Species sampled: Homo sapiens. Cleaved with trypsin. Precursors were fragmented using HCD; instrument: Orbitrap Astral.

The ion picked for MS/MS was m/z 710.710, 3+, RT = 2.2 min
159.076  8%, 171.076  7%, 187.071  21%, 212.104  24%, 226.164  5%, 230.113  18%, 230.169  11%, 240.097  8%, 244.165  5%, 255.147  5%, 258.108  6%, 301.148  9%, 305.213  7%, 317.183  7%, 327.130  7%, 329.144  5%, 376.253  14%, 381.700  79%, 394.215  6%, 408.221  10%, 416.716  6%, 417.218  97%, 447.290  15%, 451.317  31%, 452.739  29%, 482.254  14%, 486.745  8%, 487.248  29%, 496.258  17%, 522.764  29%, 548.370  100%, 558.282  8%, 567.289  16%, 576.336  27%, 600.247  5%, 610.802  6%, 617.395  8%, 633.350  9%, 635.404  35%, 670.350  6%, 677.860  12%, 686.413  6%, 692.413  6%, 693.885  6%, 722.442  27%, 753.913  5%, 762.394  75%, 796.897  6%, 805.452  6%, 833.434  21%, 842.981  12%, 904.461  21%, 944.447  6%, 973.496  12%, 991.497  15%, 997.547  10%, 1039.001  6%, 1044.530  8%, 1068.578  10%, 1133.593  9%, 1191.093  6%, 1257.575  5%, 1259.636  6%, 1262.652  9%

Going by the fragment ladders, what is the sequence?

The precursor m/z of 710.710 at charge 3+ translates to a neutral mass of 2129.108 Da.

In the y series, reading runs from the C-terminus and begins at water plus a proton (19.018):
y1 451.317: +432.299 = K(+304.21)
y2 548.370: +97.053 = P
y3 635.404: +87.034 = S
y4 722.442: +87.038 = S
y ion 997.547: +275.105 = possibly M(+15.99) + Q (order not shown)
y ion 1068.578: +71.031 = A
Subtracting the last y ion from MH+: 1061.54 = a gap, left open

b series, N-terminal residue first, counted from a proton (1.007):
b1 376.253: +375.246 = A with the terminal +304.21
b2 447.290: +71.037 = A
b3 576.336: +129.046 = E
b4 633.350: +57.014 = G
b5 762.394: +129.044 = E
b6 833.434: +71.040 = A
b7 904.461: +71.027 = A
b8 991.497: +87.036 = S

From b 991.497, y 1068.578 and the neutral mass: 71.05 = A

Reading, N- to C-terminus: [TMTpro]-AAEGEAASAA<275.105>SSPK[TMTpro] (unresolved stretches are given as masses).

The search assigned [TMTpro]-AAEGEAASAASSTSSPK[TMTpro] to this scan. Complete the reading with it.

SST accounts for the 275.105 gap (calc. 275.112).
Total: 2129.110 Da calculated, 2129.108 Da from the precursor.

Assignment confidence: 99%
Ions assigned:
159.076 → AS internal
187.071 → EG internal
212.104 → AAS-H2O internal
226.164 → y1++
230.113 → AAS internal
240.097 → AEG-H2O internal
258.108 → AEG internal
301.148 → AASA internal
305.213 → whole tag
329.144 → GEAA internal
376.253 → b1
447.290 → b2
451.317 → y1
548.370 → y2
576.336 → b3
617.395 → y3-H2O
633.350 → b4
635.404 → y3
722.442 → y4
762.394 → b5
833.434 → b6
904.461 → b7
973.496 → b8-H2O
991.497 → b8
997.547 → y7
1044.530 → b9-H2O
1068.578 → y8
1133.593 → b10